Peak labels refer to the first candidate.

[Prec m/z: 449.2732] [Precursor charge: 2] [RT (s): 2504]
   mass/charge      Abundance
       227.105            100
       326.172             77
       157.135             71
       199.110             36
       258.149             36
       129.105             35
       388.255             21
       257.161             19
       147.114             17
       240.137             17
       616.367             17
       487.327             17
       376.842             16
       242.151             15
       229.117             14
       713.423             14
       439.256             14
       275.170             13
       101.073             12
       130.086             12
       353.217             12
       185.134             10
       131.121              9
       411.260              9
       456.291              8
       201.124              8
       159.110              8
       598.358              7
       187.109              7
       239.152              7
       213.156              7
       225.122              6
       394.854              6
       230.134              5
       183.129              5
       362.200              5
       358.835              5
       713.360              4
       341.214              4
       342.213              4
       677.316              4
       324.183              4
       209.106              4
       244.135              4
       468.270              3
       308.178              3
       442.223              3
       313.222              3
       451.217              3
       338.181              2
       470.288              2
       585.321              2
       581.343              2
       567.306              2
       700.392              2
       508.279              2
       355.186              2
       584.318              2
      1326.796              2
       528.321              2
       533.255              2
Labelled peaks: 147.11 (y1); 275.17 (y2); 388.26 (y3); 487.33 (y4); 616.37 (y5); 713.42 (y6); 130.09 (y1-NH3); 257.16 (y2-H2O); 258.15 (y2-NH3); 598.36 (y5-H2O); 157.14 (a2); 326.17 (PEV internal); 439.26 (LPEV internal)
Top candidate: ALPEVLQK (99%)
PTMs: none | Elemental formula: C41H72N10O12 | Monoisotopic mass: 896.5331 Da | Error: -1.4 ppm | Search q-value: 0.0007

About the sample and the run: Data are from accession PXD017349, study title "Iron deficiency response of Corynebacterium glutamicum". The biological source of the sample is Corynebacterium glutamicum ATCC 13032. Conditions of this sample: strain: ATCC 13032; genotype: wild type; material: cells; medium: glucose minimal medium; time: late exponential phase; treatment: regular iron; dose: 36 µM iron. Protease used: trypsin. Data were collected on TripleTOF 6600.